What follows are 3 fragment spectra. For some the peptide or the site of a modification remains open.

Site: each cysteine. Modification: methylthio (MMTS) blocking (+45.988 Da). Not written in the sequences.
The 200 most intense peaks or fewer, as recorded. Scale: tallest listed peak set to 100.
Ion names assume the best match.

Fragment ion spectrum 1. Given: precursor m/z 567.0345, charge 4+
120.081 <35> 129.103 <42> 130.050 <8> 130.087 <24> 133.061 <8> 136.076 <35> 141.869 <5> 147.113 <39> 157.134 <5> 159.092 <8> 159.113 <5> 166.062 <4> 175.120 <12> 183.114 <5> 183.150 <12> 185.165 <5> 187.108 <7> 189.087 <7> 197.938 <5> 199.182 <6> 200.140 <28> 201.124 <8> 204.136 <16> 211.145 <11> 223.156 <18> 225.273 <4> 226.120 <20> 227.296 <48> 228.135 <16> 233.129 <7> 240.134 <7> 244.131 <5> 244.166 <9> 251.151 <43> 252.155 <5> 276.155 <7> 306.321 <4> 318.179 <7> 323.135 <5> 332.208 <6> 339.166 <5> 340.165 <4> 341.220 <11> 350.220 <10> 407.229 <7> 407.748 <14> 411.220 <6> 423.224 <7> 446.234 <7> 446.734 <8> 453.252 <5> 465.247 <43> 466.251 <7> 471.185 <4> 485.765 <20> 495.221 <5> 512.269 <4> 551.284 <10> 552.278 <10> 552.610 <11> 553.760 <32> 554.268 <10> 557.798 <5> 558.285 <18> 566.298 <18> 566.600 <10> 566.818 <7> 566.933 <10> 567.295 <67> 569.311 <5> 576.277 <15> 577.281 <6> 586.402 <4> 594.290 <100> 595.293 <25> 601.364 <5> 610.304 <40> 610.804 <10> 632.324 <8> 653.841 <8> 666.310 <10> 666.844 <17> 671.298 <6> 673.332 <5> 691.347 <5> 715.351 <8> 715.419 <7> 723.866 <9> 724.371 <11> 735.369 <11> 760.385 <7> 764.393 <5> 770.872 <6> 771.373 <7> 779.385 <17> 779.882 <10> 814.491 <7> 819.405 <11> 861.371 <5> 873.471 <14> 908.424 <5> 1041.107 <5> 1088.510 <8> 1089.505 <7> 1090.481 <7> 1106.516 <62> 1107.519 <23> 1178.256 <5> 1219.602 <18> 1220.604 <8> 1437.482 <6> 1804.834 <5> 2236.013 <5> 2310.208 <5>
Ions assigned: no ion series assigned
Candidate: no confident match

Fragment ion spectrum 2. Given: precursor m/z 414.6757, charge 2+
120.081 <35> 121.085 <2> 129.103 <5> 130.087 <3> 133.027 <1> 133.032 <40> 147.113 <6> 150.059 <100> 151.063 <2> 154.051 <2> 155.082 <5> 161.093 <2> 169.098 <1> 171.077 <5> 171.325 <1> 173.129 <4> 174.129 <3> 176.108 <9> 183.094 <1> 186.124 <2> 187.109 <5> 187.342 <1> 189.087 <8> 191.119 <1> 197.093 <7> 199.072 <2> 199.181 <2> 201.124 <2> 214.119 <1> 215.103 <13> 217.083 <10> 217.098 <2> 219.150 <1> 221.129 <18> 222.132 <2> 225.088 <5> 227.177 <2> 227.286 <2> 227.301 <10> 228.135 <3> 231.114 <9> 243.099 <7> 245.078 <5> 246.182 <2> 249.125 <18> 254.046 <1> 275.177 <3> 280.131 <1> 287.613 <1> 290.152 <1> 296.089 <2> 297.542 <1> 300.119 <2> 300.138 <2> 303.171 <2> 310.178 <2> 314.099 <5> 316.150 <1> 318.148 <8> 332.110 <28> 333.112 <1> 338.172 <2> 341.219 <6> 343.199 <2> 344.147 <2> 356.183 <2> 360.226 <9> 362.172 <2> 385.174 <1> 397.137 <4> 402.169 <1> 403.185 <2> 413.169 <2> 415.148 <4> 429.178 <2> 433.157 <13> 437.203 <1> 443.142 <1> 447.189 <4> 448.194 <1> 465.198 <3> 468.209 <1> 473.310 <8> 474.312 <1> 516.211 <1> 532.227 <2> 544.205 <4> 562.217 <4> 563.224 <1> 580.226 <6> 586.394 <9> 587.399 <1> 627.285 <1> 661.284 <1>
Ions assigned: no ion series assigned
Candidate: none found

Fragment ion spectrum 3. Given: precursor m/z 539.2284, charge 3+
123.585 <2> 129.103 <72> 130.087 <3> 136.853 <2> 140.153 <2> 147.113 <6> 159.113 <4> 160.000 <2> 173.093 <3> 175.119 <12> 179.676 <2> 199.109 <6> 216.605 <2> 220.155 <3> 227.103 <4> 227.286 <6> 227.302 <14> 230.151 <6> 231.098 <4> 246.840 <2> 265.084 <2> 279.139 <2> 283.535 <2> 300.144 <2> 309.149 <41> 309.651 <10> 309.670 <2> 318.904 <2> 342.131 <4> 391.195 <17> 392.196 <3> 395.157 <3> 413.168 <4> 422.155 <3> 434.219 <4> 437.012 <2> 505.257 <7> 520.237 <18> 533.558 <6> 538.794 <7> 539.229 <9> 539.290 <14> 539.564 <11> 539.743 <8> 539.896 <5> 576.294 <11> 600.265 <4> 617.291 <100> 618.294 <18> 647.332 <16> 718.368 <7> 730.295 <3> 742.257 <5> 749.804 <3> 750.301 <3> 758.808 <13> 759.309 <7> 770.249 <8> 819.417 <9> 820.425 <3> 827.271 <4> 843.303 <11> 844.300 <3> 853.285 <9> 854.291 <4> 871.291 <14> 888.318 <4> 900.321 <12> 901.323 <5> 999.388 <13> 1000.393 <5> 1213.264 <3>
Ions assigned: no ion series assigned
Candidate: unidentified

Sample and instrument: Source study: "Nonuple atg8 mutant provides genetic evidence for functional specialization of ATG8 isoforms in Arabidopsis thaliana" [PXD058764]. Taxonomy: Arabidopsis thaliana. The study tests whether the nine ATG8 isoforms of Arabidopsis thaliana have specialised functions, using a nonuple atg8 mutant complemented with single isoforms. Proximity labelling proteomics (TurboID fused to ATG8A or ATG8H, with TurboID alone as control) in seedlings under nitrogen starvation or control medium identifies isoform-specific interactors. Protein digestion was performed with trypsin. The instrument in this experiment was Orbitrap Exploris 480; ions were fragmented by HCD.